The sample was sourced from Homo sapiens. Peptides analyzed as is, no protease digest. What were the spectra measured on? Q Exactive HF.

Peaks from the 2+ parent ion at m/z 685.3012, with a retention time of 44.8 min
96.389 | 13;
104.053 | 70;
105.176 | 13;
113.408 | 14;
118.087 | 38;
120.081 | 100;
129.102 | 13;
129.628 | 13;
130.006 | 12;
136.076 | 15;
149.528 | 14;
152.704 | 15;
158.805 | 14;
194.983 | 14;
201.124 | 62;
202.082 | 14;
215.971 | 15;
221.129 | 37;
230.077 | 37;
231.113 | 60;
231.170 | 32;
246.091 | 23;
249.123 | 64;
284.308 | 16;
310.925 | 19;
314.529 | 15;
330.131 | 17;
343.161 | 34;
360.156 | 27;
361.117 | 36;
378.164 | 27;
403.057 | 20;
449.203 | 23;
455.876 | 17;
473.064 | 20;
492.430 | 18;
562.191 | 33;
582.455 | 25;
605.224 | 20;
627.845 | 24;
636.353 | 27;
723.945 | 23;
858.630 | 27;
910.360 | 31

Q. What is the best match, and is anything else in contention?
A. FTEAESNMNDLV
Confidence in the match: high, 99%

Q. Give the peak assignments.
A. 104.053 is imm(M); 118.087 is y1+; 120.081 is imm(F); 202.082 is int(SN); 221.129 is a2+; 230.077 is int(ND); 231.113 is b2-H2O+; 231.170 is y2+; 246.091 is int(NM); 249.123 is b2+; 330.131 is int(EAE); 343.161 is int(NDL); 360.156 is b3-H2O+; 361.117 is int(MND); 378.164 is b3+; 449.203 is b4+; 910.360 is b8+

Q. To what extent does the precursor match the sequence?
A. The calculated m/z comes out at 685.3006, for an error of +0.8 ppm.